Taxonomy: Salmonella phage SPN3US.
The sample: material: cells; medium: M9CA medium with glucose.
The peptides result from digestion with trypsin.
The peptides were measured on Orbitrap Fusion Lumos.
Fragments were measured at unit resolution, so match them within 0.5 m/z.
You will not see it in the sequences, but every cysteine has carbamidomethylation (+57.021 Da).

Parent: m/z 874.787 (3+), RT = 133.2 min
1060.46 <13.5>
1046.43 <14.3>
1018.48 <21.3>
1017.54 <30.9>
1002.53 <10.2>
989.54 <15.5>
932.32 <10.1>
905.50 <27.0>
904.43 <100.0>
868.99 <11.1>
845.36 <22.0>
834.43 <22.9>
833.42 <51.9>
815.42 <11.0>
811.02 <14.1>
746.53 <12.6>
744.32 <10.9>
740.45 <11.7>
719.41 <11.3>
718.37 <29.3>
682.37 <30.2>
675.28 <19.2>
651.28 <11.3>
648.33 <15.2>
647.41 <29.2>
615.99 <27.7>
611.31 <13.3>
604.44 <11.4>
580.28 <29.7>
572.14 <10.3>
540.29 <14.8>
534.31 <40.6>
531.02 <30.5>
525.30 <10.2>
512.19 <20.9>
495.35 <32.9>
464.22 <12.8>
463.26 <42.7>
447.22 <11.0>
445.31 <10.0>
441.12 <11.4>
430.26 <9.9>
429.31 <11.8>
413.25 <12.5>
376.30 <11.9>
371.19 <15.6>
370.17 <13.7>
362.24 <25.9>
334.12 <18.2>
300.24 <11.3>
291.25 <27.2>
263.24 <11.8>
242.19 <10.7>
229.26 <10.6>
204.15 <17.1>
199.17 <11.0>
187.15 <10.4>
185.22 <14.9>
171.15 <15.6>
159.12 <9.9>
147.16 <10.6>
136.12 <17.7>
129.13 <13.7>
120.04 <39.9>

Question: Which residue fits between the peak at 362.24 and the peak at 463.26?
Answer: With a residue mass of 101.05, threonine (T) matches the gap of 101.02.

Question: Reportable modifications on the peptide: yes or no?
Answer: No modification to report.

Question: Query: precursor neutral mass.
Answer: 2621.339 Da, the result of (m/z minus 1.00728) times 3.

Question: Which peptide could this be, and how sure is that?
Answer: VAPGSQAAYSNLAFDLLADALATASGK - 99%

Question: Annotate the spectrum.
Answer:
ion	m/z
y1	147.16
y2	204.15
y3	291.25
y4	362.24
y5	463.26
y6	534.31
y7	647.41
y8	718.37
y9	833.42
y10	904.43
y11	1017.54
b2	171.15
b6	540.29
b7	611.31
b8	682.37
b9	845.36
b11	1046.43
b13++	615.99
y1-H2O	129.13
y2-NH3	187.15
y9-H2O	815.42
parent-H2O+++	868.99
Imm-F	120.04
Imm-Y	136.12
y5 isotope	464.22
y7 isotope	648.33
y8 isotope	719.41
y9 isotope	834.43
y10 isotope	905.50
y11 isotope	1018.48

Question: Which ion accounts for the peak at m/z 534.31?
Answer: m/z 534.31 represents y6, namely the last 6 residues (ATASGK), charge 1+.

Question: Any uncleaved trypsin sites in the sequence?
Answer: No site was missed.

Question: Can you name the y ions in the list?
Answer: y1, y2, y3, y4, y5, y6, y7, y8, y9, y10 and y11.

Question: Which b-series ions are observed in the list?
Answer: b2, b6, b7, b8, b9, b11 and b13.